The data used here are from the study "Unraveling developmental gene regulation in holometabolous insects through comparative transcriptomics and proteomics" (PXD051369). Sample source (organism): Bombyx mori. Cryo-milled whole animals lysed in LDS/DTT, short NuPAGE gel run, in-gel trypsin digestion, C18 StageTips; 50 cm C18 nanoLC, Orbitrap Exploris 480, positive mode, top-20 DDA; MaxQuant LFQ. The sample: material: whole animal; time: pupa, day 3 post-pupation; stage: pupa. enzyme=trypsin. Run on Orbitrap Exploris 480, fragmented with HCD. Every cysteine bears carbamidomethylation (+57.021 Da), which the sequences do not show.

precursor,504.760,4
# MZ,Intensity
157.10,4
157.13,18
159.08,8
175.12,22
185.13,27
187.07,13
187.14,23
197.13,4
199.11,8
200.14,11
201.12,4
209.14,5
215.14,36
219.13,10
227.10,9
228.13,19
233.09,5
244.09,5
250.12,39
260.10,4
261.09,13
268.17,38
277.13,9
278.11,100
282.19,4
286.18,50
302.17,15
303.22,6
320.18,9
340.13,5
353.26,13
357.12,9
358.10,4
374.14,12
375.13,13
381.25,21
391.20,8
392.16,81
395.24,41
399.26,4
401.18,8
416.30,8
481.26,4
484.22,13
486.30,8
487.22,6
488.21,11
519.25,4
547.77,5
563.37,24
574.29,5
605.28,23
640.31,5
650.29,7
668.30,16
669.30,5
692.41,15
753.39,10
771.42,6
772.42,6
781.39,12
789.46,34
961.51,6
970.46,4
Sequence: QESRPSIAGEGDPEFIKR
Est. probability: 0.99
Mods: none
Molecular formula: C86H138N26O30
Bonds covered: 9 of 17
Protein match: Troponin T (692913, A0A8R2C620)
Organism: Bombyx mori
Measured neutral mass: 2015.011 Da
Residues the ladder does not order: Q1-A8, G9-E10
Fragment annotation:
- y1, 175.12
- y2, 303.22
- y3, 416.30
- y4, 563.37
- y4^2, 282.19
- y5, 692.41
- y6, 789.46
- y6^2, 395.24
- y7^3, 302.17
- y8, 961.51
- y8^2, 481.26
- y10^2, 574.29
- y3-17^2, 200.14
- b4-17, 484.22
- b6-17, 668.30
- b7-17, 781.39
- b7-17^2, 391.20
- b10-18^2, 519.25
- b11-18^2, 547.77
- b12-18^2, 605.28
- internal GEG, 244.09